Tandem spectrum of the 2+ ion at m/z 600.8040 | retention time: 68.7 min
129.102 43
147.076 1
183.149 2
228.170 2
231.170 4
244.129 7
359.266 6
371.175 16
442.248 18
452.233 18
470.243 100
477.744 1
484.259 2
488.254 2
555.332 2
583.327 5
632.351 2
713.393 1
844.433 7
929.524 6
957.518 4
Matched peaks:
- 632.351: y5
- 844.433: y7 +PD
- 477.744: y8-H2O++
Candidate: LDQPDWTGRL
How sure: weak
Not ruled out: KSSSSVHLMPQ, very weak
Another sequence also explains some of the peaks.
Measured neutral mass: 1199.593 Da

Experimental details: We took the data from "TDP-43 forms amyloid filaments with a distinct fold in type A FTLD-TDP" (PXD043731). The sample material stems from Homo sapiens. Peptides were produced with chymotrypsin as the protease. MS instrument: Orbitrap Eclipse | fragmentation: HCD.